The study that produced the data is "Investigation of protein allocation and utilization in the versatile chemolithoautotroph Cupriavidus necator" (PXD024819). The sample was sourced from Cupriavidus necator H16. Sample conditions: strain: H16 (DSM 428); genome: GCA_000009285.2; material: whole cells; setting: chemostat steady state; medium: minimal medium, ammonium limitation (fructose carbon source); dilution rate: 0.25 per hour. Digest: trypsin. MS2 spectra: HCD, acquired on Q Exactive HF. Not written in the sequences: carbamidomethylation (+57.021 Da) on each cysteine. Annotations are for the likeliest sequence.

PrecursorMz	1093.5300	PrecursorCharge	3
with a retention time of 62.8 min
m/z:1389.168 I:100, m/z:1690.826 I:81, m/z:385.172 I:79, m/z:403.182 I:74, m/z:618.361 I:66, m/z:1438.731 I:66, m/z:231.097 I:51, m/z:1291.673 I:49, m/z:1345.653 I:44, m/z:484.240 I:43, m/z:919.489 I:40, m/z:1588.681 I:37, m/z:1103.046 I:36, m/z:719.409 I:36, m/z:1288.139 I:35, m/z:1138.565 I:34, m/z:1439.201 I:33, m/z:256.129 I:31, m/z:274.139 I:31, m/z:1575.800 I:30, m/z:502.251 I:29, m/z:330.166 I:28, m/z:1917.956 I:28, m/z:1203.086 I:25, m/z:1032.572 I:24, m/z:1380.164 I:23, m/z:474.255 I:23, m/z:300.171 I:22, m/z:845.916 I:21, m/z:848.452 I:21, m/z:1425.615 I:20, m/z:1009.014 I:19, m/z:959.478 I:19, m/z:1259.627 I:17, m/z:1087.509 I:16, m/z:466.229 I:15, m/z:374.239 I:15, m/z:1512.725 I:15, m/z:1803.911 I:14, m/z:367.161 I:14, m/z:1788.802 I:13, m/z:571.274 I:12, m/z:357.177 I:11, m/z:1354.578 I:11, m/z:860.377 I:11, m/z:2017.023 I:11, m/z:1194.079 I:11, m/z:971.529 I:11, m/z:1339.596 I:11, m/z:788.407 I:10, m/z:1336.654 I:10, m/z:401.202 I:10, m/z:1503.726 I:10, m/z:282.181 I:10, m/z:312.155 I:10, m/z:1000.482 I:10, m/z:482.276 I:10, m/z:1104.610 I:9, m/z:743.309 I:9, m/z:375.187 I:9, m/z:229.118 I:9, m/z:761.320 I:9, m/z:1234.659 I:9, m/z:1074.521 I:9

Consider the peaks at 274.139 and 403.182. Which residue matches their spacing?
The two peaks differ by 129.043; this matches glutamate (E), residue mass 129.043.

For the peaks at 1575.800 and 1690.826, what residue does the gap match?
Measured gap 115.026 versus residue mass 115.027: a match to asparagine (N) with deamidation.

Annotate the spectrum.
{"374.24": "y4+", "618.36": "y6+", "719.41": "y7+", "848.45": "y8+", "919.49": "y9+", "1032.57": "y10+", "1234.66": "y12+", "1291.67": "y13+", "1438.73": "y14+", "1575.80": "y15+", "788.41": "y15++", "1690.83": "y16+", "845.92": "y16++", "1803.91": "y17+", "1917.96": "y18+", "959.48": "y18++", "2017.02": "y19+", "1009.01": "y19++", "1103.05": "y21++", "1138.57": "y22++", "1203.09": "y23++", "1259.63": "y24++", "1288.14": "y25++", "1345.65": "y26++", "1389.17": "y27++", "274.14": "b3+", "403.18": "b4+", "502.25": "b5+", "1194.08": "y23-H2O++", "1336.65": "y26-H2O++", "1380.16": "y27-H2O++", "256.13": "b3-H2O+", "385.17": "b4-H2O+", "484.24": "b5-H2O+", "571.27": "b6-H2O+", "375.19": "a4+", "474.26": "a5+", "229.12": "EV internal", "231.10": "TE internal", "312.16": "TEV-H2O internal", "330.17": "TEV internal", "401.20": "ATEV internal"}

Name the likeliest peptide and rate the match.
1. TATEVSN(+0.98)GLEAGMVNIN(+0.98)HFGMALAETPFGGIK - 99%

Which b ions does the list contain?
b3, b4 and b5.